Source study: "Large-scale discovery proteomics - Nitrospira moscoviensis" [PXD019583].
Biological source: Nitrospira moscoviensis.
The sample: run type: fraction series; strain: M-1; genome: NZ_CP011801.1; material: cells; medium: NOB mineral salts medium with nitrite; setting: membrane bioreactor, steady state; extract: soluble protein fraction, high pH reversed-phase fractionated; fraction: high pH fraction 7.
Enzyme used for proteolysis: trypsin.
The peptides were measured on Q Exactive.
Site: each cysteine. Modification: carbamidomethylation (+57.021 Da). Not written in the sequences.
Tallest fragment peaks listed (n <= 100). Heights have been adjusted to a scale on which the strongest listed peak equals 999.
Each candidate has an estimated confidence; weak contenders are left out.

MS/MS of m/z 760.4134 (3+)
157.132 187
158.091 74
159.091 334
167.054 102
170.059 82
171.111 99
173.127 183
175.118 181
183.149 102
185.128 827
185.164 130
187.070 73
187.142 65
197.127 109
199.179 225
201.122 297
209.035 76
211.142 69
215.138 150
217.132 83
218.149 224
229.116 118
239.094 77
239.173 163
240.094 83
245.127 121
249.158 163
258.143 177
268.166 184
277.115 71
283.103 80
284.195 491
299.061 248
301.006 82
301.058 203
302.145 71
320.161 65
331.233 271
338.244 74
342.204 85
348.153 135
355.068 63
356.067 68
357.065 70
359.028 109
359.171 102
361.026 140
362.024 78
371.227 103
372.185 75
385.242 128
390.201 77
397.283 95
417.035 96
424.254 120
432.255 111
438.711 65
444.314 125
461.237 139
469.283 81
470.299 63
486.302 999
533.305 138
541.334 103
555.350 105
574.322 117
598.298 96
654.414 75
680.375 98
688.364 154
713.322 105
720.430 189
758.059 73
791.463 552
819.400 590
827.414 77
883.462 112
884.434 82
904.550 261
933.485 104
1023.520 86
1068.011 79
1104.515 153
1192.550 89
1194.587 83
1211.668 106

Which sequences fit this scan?
IAVITGVNGQDGSYLAEFLLAK
Confidence: almost certain
Also possible: -

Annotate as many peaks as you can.
y(2) (218.149); y(3) (331.233); y(4) (444.314); y(6) (720.430); y(7) (791.463); y(8) (904.550); y(11) (1211.668); b(2) (185.128); b(3) (284.195); b(4) (397.283); b(6) (555.350); b(7) (654.414); y(2)-NH3 (201.122); a(2) (157.132); int(TGV) (258.143); int(AEF) (348.153); int(VITG) (371.227); int(TGVN) (372.185); int(AVIT) (385.242); int(EFL) (390.201); int(LAEF) (461.237)

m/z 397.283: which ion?
m/z 397.283: b(4), the first 4 residues (IAVI), charge 1+.